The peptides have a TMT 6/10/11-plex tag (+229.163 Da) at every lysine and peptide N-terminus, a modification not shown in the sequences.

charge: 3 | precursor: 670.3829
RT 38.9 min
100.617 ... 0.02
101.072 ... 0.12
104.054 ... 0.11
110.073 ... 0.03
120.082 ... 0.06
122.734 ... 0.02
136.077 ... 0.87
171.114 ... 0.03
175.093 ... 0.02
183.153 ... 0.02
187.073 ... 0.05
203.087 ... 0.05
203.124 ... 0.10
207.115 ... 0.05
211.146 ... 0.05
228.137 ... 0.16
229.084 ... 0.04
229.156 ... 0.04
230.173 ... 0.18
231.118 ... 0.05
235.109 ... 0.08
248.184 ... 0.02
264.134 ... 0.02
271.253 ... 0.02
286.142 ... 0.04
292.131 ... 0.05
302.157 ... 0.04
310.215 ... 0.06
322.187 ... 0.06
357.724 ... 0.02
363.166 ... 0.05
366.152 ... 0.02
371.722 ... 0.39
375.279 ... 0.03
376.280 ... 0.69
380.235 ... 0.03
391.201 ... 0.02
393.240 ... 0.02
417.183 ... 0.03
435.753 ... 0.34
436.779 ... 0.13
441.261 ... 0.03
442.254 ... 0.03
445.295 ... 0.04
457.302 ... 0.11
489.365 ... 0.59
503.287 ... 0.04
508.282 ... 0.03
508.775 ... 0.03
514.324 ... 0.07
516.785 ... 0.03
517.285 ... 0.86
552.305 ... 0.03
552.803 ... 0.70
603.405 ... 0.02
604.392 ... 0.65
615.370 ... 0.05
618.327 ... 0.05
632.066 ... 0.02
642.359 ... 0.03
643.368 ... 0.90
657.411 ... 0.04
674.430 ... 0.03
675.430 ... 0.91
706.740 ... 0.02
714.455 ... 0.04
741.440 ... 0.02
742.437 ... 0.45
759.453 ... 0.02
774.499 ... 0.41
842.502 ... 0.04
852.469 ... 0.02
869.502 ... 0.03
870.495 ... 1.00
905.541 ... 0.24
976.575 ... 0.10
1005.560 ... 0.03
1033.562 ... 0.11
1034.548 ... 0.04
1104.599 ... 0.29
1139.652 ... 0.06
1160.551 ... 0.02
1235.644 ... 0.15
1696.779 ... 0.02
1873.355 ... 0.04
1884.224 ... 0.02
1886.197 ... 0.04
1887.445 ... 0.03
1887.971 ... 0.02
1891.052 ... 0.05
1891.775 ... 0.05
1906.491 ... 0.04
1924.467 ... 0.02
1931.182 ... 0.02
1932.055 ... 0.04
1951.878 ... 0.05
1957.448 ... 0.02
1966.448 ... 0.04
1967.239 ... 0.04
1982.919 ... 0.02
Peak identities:
ion	m/z
y1+ +K	376.280
y2+ +I	489.365
y3+ +D	604.392
y4+ +A	675.430
y5+ +V	774.499
y6+ +M	905.541
y7+ +A	976.575
y8+ +Y	1139.652
b3+ +GGI	457.302
b4+ +G	514.324
b5+ +E	643.368
b6+ +V	742.437
b7+ +Q	870.495
b8+ +Y	1033.562
b9+ +A	1104.599
b10+ +M	1235.644
a5+	615.370
a7+	842.502
a8+	1005.560
GI internal	171.114
AM-CO internal	175.093
GE internal	187.073
AM internal	203.087
MV-CO internal	203.124
YA-CO internal	207.115
VQ internal	228.137
MV internal	231.118
YA internal	235.109
GEV internal	286.142
QY internal	292.131
AMV internal	302.157
YAM internal	366.152
VQY internal	391.201
MVAD internal	417.183
immonium Q	101.072
immonium M	104.054
immonium Y	136.077
tag ion	230.173
Best candidate: GGIGEVQYAMVADIK
P(correct): 0.99
Mods: only the fixed ones; Formula: C84[13C]8H151N19[15N]2O26S; Explained intensity: 68%; Cleavages seen: 12 of 14; Precursor neutral mass: 2008.127 Da

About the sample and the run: TMT-labelled peptides; LC-MS/MS with Top10 HCD, isolation window 2, stepped collision energy 45, 60 min gradient. The protease used was trypsin. The fragmentation method was HCD.